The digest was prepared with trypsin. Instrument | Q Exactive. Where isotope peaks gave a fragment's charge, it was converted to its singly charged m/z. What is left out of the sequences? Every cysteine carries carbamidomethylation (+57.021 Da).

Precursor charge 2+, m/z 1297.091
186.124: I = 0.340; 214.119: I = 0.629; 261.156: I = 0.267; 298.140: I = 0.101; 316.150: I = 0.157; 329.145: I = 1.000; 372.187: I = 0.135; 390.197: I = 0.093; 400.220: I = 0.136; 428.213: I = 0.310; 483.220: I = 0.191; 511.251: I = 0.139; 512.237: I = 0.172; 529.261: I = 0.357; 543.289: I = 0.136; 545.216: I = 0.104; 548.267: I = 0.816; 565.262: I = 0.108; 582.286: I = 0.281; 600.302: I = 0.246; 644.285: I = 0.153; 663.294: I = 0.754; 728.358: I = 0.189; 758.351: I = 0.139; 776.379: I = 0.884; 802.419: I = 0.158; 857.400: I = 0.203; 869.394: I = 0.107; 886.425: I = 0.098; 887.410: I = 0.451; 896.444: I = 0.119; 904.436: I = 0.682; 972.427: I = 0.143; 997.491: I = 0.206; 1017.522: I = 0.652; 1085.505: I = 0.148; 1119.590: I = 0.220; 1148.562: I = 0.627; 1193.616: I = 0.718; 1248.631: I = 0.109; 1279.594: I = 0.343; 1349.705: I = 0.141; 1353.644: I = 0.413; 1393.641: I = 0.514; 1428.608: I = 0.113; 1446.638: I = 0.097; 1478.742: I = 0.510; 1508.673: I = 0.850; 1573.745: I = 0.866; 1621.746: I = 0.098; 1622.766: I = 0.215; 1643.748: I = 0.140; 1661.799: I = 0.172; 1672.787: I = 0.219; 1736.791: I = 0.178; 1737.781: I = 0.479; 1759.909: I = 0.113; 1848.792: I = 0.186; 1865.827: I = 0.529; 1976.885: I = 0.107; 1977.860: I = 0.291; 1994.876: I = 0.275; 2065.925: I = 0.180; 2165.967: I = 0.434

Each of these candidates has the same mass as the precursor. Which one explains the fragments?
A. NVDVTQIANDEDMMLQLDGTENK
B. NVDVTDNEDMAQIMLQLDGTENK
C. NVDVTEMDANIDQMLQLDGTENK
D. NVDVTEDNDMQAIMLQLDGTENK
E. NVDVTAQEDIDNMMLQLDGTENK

It is E, NVDVTAQEDIDNMMLQLDGTENK. Matched b and y ions: 14 for A, 14 for B, 13 for C, 13 for D and 24 for E.

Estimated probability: 99%
Interpreted peaks: 186.12 a2; 214.12 b2; 261.16 y2; 298.14 internal DVT-H2O; 316.15 internal DVT; 329.15 b3; 372.19 y3-H2O; 390.20 y3; 400.22 a4; 428.21 b4; 511.25 b5-H2O; 512.24 b5-NH3; 529.26 b5; 548.27 y5; 582.29 b6-H2O; 600.30 b6; 663.29 y6; 728.36 b7; 776.38 y7; 857.40 b8; 886.43 y8-H2O; 887.41 y8-NH3; 904.44 y8; 972.43 b9; 1017.52 y9; 1085.51 b10; 1148.56 y10; 1279.59 y11; 1393.64 y12; 1508.67 y13; 1621.75 y14; 1736.79 y15; 1848.79 y16-NH3; 1865.83 y16; 2165.97 y19